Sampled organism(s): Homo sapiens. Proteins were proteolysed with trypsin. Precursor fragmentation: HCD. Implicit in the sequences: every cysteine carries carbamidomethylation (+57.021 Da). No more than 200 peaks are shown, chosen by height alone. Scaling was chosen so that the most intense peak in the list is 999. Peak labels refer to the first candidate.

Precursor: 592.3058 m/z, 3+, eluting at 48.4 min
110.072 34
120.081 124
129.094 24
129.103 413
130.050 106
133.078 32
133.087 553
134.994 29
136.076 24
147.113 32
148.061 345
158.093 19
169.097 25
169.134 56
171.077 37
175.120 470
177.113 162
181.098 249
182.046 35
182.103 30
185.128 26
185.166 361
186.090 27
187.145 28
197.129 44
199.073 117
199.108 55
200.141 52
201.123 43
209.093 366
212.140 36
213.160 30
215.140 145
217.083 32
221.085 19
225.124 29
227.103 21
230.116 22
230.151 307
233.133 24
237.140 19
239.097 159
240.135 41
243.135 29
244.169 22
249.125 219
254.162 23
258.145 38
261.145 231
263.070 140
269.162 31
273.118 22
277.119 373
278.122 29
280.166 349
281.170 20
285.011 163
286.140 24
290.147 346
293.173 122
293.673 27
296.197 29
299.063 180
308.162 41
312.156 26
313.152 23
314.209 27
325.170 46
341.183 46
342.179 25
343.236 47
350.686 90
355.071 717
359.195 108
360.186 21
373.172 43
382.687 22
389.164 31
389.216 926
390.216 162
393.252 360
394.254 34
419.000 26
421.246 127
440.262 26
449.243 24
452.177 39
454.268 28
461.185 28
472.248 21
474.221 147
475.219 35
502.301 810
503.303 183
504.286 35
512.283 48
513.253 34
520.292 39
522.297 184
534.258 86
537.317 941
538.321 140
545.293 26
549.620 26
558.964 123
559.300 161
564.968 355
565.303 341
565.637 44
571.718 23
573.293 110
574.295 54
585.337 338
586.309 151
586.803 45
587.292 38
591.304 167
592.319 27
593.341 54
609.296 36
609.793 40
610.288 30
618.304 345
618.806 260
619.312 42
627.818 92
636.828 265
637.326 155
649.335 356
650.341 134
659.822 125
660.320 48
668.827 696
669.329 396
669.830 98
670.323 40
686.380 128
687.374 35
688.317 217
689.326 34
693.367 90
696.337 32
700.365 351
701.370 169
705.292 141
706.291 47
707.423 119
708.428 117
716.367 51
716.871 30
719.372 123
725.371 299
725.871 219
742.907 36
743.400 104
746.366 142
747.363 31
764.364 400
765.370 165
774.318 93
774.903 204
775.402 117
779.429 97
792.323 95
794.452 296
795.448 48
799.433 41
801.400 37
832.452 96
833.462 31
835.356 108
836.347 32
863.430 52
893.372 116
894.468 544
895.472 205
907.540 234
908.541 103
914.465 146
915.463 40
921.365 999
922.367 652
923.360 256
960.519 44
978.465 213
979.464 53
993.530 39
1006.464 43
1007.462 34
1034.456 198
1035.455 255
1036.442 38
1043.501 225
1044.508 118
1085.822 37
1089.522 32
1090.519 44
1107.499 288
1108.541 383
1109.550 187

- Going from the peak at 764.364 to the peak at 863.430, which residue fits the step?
  Between the peaks lies a gap of 99.066, matching valine (V), for which the residue mass is 99.068.

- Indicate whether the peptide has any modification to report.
  Yes: oxidation on M11.

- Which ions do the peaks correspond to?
  y1-NH3 at 158.093, y1 at 175.120, a2 at 199.108, b2-H2O at 209.093, b2 at 227.103, y2-NH3 at 273.118, y2 at 290.147, y5-CH4SO^2 at 293.173, y5-CH4SO^2+i at 293.673, internal-VIT-H2O at 296.197, b3-H2O at 308.162, internal-VIT at 314.209, y5^2 at 325.170, internal-TKE-H2O at 341.183, internal-ITK at 343.236, y6-CH4SO^2 at 350.686, internal-TKE at 359.195, internal-KED at 373.172, y6^2 at 382.687, y3 at 389.216, y3+i at 390.216, b4-H2O at 421.246, internal-TKED at 474.221, y4 at 502.301, y4+i at 503.303, b5-H2O at 522.297, y5-CH4SO at 585.337, y10-H2O^2 at 609.296, y10-NH3^2 at 609.793, y10^2 at 618.304, y10^2+i at 618.806, y10^2+2i at 619.312, y11-CH4SO^2 at 636.828, y11-CH4SO^2+i at 637.326, y5 at 649.335, y5+i at 650.341, y11-H2O^2 at 659.822, y11-H2O^2+i at 660.320, y11^2 at 668.827, y11^2+i at 669.329, y11^2+2i at 669.830, y12-CH4SO^2 at 693.367, y6-CH4SO at 700.365, y6-CH4SO+i at 701.370, y12-H2O^2 at 716.367, y12-H2O^2+i at 716.871, y12^2 at 725.371, y12^2+i at 725.871, y13-CH4SO^2 at 742.907, y6 at 764.364, y6+i at 765.370, y13^2 at 774.903, y13^2+i at 775.402, b7-H2O at 779.429, y7-CH4SO at 799.433, y7 at 863.430, b8-H2O at 894.468, b8-H2O+i at 895.472, y8-CH4SO at 914.465, y8-CH4SO+i at 915.463, y8 at 978.465, y8+i at 979.464, b9-H2O at 993.530, y9-CH4SO at 1043.501, y9-CH4SO+i at 1044.508, y9 at 1107.499

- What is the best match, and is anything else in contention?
  EPVITKEDVDM(ox)LVDR
Match probability: 99%
Runners-up: -

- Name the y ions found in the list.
  y1, y2, y3, y4, y5, y6, y7, y8, y9, y10, y11, y12 and y13.

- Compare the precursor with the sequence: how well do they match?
  The expected m/z is 592.3012, making the error +7.7 ppm.

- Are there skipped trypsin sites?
  1 missed, following K6.